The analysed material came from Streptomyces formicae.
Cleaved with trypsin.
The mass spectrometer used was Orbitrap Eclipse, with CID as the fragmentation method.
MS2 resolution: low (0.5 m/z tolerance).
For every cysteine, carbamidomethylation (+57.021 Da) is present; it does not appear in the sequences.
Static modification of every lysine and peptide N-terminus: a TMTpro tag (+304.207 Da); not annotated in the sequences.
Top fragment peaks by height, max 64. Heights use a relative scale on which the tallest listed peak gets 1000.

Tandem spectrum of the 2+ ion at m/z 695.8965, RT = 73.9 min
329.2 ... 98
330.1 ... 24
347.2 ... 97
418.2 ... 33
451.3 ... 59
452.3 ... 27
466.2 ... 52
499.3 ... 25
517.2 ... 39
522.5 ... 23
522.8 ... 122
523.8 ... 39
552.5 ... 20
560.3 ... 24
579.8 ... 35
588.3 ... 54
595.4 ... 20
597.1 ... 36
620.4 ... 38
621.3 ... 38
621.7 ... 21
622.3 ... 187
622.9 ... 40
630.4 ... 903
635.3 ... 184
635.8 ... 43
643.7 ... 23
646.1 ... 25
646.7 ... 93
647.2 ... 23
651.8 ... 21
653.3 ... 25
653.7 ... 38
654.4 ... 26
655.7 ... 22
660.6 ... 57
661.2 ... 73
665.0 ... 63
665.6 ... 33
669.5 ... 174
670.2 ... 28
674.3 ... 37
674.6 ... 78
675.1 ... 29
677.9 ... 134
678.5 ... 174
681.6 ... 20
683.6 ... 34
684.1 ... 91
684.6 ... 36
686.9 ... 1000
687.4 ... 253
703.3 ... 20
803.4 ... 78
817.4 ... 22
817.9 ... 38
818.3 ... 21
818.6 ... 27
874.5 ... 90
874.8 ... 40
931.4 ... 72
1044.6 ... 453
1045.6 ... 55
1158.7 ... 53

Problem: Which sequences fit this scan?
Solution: IAANEAGINTL
Estimated confidence: 99%

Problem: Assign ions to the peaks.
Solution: 347.2: y_3; 517.2: y_5; 588.3: y_6; 418.2: b_1; 560.3: b_3; 803.4: b_5; 874.5: b_6; 931.4: b_7; 1044.6: b_8; 1158.7: b_9; 329.2: y_3-H2O; 499.3: y_5-H2O; 686.9: prec-H2O²⁺; 1045.6: b_8 isotope

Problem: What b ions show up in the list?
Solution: b1, b3, b5, b6, b7, b8 and b9.

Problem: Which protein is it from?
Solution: Large ribosomal subunit protein uL10 (rplJ, A0A291QDV6), residues 59 to 69.

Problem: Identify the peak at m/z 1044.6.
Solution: That peak, m/z 1044.6, is b_8: the first 8 residues (IAANEAGI), charge 1+.